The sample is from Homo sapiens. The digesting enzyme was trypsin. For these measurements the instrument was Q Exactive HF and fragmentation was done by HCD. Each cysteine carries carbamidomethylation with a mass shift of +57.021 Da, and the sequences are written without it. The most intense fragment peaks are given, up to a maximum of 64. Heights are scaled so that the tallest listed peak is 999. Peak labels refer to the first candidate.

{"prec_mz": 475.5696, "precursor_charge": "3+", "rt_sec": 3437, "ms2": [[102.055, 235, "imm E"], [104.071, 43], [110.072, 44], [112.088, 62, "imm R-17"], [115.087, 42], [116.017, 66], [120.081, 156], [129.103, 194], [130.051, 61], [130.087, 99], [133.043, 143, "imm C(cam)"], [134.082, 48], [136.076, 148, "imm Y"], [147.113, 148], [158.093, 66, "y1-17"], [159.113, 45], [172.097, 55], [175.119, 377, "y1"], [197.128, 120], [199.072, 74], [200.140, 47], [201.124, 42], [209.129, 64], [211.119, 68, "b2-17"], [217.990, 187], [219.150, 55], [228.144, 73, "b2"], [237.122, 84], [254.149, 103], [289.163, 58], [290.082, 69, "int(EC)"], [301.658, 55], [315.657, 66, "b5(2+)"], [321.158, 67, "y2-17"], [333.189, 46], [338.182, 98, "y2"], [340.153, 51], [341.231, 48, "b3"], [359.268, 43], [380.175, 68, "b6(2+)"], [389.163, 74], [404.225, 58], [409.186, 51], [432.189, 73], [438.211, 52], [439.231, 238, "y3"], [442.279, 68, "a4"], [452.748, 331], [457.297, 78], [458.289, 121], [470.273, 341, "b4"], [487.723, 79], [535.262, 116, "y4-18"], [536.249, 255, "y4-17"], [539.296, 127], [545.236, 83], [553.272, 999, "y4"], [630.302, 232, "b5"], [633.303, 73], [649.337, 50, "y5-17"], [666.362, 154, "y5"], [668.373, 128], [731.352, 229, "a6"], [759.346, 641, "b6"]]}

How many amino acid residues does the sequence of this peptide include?
Length: 11 residues.

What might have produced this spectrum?
ARLECEINTYR (0.99)

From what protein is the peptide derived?
Keratin, type I cuticular Ha1 (KRT31, Q15323), residues 347 to 357; number of other genes with the same peptide: 4.

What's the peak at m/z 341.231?
m/z 341.231 = b3; the first 3 residues (ARL), charge 1+.